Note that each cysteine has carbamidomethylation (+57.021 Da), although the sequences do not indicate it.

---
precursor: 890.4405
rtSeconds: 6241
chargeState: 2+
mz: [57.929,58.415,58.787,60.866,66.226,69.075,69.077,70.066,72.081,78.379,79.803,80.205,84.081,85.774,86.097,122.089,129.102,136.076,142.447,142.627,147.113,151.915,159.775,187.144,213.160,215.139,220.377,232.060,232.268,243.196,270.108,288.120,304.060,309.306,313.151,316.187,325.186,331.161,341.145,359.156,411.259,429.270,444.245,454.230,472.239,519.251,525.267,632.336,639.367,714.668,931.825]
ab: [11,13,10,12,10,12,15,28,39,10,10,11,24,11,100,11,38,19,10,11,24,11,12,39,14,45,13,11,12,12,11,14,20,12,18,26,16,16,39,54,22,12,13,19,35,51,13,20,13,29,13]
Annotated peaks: 84.081 Imm-K-17 | 86.097 Imm-L/I | 136.076 Imm-Y | 270.108 b3-18 | 288.120 b3 | 331.161 a4 | 341.145 b4-18 | 359.156 b4 | 444.245 a5 | 454.230 b5-18 | 472.239 b5 | 519.251 y5 | 525.267 b6-18 | 632.336 y6
Possible sequences:
1. ESAAIAEYIAEIGSNKN, fairly high, 90%
Modified residues: none | Elemental formula: C76H122N20O29 | Calculated mass: 1778.8687 Da | Cleavages seen: 5 of 16 | Residues whose order the peaks leave open: E1-A3, A6-E11, G13-N17

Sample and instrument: The sample derives from Cryptococcus neoformans VNI. Sample conditions: strain: clinical isolate 2807 (VNI); material: cytoplasmic protein extract of yeast cells; medium: minimal medium. The protein sample was treated with trypsin for digestion. Instrument = Q Exactive HF.